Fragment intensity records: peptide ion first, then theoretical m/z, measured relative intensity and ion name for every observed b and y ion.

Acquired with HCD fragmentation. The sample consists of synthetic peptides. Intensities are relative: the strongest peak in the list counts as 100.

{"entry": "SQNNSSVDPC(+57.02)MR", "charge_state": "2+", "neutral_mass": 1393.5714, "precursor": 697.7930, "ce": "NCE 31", "ms2": [[175.119, 23, "y1"], [216.098, 41, "b2"], [306.159, 5, "y2"], [330.141, 10, "b3"], [389.173, 1, "y6²⁺"], [432.689, 1, "y7²⁺"], [466.190, 2, "y3"], [476.205, 1, "y8²⁺"], [531.216, 5, "b5"], [563.243, 100, "y4"], [618.248, 3, "b6"], [678.270, 19, "y5"], [717.316, 1, "b7"], [777.338, 10, "y6"], [832.343, 1, "b8"], [864.370, 30, "y7"], [951.402, 21, "y8"], [1065.445, 7, "y9"], [1179.488, 20, "y10"], [1220.467, 1, "b11"]]}

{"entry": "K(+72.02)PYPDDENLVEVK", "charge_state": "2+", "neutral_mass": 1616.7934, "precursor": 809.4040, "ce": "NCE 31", "ms2": [[147.113, 35, "y1"], [246.181, 34, "y2"], [298.176, 31, "b2"], [375.224, 12, "y3"], [459.198, 1, "b7²⁺"], [461.239, 100, "b3"], [474.292, 10, "y4"], [516.219, 2, "b8²⁺"], [558.292, 2, "b4"], [572.761, 6, "b9²⁺"], [579.288, 20, "y10²⁺"], [587.376, 4, "y5"], [622.296, 3, "b10²⁺"], [660.820, 12, "y11²⁺"], [673.319, 3, "b5"], [701.419, 5, "y6"], [709.346, 9, "y12²⁺"], [736.351, 1, "b12²⁺"], [788.346, 3, "b6"], [830.462, 6, "y7"], [917.389, 3, "b7"], [945.489, 8, "y8"], [1031.432, 18, "b8"], [1060.516, 8, "y9"], [1144.516, 19, "b9"], [1157.568, 64, "y10"], [1243.584, 2, "b10"], [1320.632, 12, "y11"], [1372.627, 5, "b11"], [1417.685, 10, "y12"], [1471.695, 2, "b12"]]}

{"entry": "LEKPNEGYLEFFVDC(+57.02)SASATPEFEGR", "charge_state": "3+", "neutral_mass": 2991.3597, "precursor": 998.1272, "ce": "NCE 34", "ms2": [[175.119, 74, "y1"], [181.095, 19, "y3²⁺"], [232.140, 33, "y2"], [243.134, 76, "b2"], [361.183, 19, "y3"], [508.251, 33, "y4"], [587.293, 20, "b10²⁺"], [734.347, 100, "y6"], [734.361, 100, "b12²⁺"], [835.394, 53, "y7"], [906.432, 54, "y8"], [931.452, 24, "b8"], [993.464, 64, "y9"], [1064.501, 48, "y10"], [1151.533, 50, "y11"], [1178.544, 51, "b21²⁺"], [1311.563, 38, "y12"], [1311.576, 38, "y23²⁺"], [1426.590, 29, "y13"]]}

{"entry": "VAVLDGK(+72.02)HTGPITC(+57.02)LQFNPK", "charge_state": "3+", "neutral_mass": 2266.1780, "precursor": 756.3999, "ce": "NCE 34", "ms2": [[147.113, 24, "y1"], [171.113, 100, "b2"], [244.166, 87, "y2"], [270.181, 40, "b3"], [358.208, 25, "y3"], [505.277, 22, "y4"], [633.336, 19, "y5"], [637.832, 2, "y11²⁺"], [746.420, 13, "y6"], [761.390, 3, "b14²⁺"], [885.454, 6, "y15²⁺"], [1050.558, 6, "b10"], [1274.656, 27, "y11"]]}

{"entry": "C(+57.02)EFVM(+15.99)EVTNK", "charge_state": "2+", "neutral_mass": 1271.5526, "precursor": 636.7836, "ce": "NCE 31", "ms2": [[147.113, 50, "y1"], [261.156, 100, "y2"], [362.203, 44, "y3"], [418.713, 1, "y7²⁺"], [461.272, 17, "y4"], [536.217, 1, "b4"], [590.314, 22, "y5"], [737.350, 31, "y6"], [836.418, 22, "y7"], [983.487, 34, "y8"], [1012.411, 1, "b8"], [1112.529, 3, "y9"]]}

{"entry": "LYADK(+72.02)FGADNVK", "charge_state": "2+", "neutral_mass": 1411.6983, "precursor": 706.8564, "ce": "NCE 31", "ms2": [[147.113, 22, "y1"], [246.181, 7, "y2"], [277.155, 89, "b2"], [348.192, 17, "b3"], [360.224, 26, "y3"], [434.216, 1, "b7²⁺"], [463.219, 17, "b4"], [475.251, 16, "y4"], [475.751, 9, "y8²⁺"], [527.248, 1, "b9²⁺"], [533.264, 2, "y9²⁺"], [546.288, 15, "y5"], [568.783, 3, "y10²⁺"], [603.310, 88, "y6"], [650.314, 4, "y11²⁺"], [663.335, 9, "b5"], [750.378, 100, "y7"], [810.403, 2, "b6"], [867.425, 1, "b7"], [938.462, 1, "b8"], [950.494, 29, "y8"], [1053.489, 1, "b9"], [1065.521, 48, "y9"], [1136.558, 90, "y10"], [1167.532, 1, "b10"], [1266.600, 1, "b11"], [1299.622, 7, "y11"]]}

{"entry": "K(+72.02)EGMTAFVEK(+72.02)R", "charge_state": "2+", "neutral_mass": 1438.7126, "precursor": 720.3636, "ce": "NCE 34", "ms2": [[175.119, 15, "y1"], [330.166, 23, "b2"], [375.235, 19, "y2"], [387.187, 43, "b3"], [411.229, 1, "y6²⁺"], [504.278, 14, "y3"], [518.228, 2, "b4"], [603.346, 14, "y4"], [619.276, 1, "b5"], [690.313, 1, "b6"], [750.414, 26, "y5"], [821.452, 34, "y6"], [922.499, 51, "y7"], [936.450, 1, "b8"], [1053.540, 13, "y8"], [1110.561, 100, "y9"], [1239.604, 29, "y10"]]}